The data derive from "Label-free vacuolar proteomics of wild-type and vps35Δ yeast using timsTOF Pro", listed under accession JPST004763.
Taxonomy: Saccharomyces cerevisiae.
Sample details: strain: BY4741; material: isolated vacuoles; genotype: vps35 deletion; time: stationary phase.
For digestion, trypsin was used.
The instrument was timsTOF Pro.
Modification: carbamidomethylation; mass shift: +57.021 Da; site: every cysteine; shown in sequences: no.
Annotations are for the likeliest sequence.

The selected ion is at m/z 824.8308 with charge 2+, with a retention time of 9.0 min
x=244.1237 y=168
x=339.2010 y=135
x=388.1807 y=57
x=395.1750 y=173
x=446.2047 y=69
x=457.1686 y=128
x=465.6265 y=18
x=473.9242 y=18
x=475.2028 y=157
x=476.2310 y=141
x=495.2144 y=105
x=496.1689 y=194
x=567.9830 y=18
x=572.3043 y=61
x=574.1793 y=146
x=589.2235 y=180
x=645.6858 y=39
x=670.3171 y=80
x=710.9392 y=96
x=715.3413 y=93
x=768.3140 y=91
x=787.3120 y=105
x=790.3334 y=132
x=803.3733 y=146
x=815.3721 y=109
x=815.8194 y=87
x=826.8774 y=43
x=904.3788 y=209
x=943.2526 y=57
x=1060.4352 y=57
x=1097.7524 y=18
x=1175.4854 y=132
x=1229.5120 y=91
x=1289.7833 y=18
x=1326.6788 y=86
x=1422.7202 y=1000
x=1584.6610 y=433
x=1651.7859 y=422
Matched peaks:
  589.2235 b6
  670.3171 y6
  815.8194 parent-H2O^2
  1060.4352 y9
  1175.4854 y10
Assignment: DGGMLDEM[Oxidation]NHEDAAK [0.60]
Neutral mass: 1647.647 Da